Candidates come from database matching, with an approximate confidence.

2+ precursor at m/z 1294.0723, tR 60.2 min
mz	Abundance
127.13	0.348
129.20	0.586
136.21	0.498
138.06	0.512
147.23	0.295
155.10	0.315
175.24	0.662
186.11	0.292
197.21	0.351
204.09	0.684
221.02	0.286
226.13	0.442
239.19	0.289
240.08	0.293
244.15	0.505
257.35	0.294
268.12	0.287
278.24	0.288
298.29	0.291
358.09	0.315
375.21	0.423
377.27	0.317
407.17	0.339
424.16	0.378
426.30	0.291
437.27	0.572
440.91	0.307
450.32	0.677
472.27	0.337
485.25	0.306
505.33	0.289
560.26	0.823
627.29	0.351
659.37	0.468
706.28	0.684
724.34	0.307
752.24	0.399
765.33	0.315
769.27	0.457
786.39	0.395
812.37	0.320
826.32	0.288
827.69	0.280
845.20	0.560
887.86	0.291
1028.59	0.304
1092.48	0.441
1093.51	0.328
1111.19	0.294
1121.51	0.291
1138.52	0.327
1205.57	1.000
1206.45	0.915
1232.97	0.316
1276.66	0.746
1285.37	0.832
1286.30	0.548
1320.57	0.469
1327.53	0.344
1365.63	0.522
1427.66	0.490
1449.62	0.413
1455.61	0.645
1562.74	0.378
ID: QQNTC(cam)HQQLEDLC(cam)SWVGQAER (99%)
Chemical formula: C105H163N35O38S2 | Calculated mass: 2586.1340 Da | Precursor error: -1.5 ppm | Matched intensity: 35% | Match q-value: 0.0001 | Protein match: Microtubule-actin cross-linking factor 1, isoforms 1/2/3/4/5 (MACF1, Q9UPN3) | Position in protein: 3615-3635 | Species: Homo sapiens | Precursor neutral mass: 2586.130 Da | Order taken from the database: Q1-T4, C5-H6, C13-W15, G17-Q18, A19-E20
Peaks accounted for: 175.24 (y_1); 375.21 (y_3); 560.26 (y_5); 659.37 (y_6); 1092.48 (y_9); 1205.57 (y_10); 1320.57 (y_11); 1449.62 (y_12); 1562.74 (y_13); 472.27 (b_4); 769.27 (b_6); 1138.52 (b_9); 239.19 (b_2-18); 240.08 (b_2-17); 752.24 (b_6-17); 1121.51 (b_9-17); 1285.37 (p-18^2); 1093.51 (y_9 iso1); 1206.45 (y_10 iso1)

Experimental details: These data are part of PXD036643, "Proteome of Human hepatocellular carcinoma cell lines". The biological material was derived from Homo sapiens. The sample: run type: fraction series; strain: HCCLM3; material: cultured cells; health: hepatocellular carcinoma; medium: DMEM with 10% fetal bovine serum; extract: whole-cell lysate tryptic peptides, high-pH reversed-phase fractionated; fraction: 4. Protease: trypsin. Tandem mass spectra were obtained on Q Exactive HF by means of HCD fragmentation. Low-resolution MS/MS; allow 0.5 m/z on fragment masses.